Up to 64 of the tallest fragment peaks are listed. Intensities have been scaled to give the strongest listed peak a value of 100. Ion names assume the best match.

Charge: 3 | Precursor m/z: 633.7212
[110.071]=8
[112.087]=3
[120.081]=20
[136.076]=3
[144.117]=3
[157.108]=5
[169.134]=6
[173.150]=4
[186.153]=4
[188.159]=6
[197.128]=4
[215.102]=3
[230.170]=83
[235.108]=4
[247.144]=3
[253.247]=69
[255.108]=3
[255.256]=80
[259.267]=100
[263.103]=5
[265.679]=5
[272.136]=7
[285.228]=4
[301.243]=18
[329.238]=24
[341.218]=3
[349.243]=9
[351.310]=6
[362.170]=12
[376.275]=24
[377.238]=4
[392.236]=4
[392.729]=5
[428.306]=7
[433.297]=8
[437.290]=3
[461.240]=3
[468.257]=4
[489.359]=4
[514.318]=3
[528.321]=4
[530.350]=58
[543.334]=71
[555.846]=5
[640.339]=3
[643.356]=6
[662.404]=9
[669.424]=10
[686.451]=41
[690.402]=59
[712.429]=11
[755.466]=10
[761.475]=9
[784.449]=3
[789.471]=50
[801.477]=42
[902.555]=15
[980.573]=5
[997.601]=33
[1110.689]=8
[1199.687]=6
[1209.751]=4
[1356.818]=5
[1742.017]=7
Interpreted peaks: 112.087 is imm R-NH3, 120.081 is imm F, 169.134 is internal PV-CO, 197.128 is internal PV, 215.102 is internal VD, 230.170 is whole tag, 235.108 is internal DF-CO, 247.144 is internal FV, 263.103 is internal DF, 265.679 is y3++, 272.136 is internal N[Deamidated]R, 301.243 is a1, 329.238 is b1, 362.170 is internal VDF, 376.275 is y1, 392.729 is y5-NH3++, 428.306 is b2, 433.297 is y2, 461.240 is internal VDFV, 468.257 is internal PVN[Deamidated]R, 530.350 is y3, 543.334 is b3, 555.846 is y8++, 662.404 is a4, 669.424 is y4-NH3, 686.451 is y4, 690.402 is b4, 761.475 is a5, 784.449 is y5-NH3, 789.471 is b5, 801.477 is y5, 902.555 is b6, 980.573 is y7-NH3, 997.601 is y7, 1110.689 is y8, 1209.751 is y9, 1356.818 is y10
Assignment: [TMT6plex]-VVDFVIPVN[Deamidated]RPGK[TMT6plex] (99%)
PTMs: a TMT 6/10/11-plex tag on the N-terminus, deamidation on N9 and a TMT 6/10/11-plex tag on K13; Calculated mass: 1898.1395 Da; Precursor error: +1.2 ppm; Explained intensity: 65%; Measured neutral mass: 1898.142 Da; Stretches of unproven order: P7-V8

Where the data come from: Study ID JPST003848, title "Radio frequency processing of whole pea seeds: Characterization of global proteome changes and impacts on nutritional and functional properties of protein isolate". The specimen is from Lathyrus oleraceus subsp. oleraceus. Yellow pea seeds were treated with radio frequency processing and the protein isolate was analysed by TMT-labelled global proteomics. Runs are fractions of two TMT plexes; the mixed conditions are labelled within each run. Recorded for this sample: material: seed protein isolate. Protease: trypsin. These spectra were measured on Q Exactive.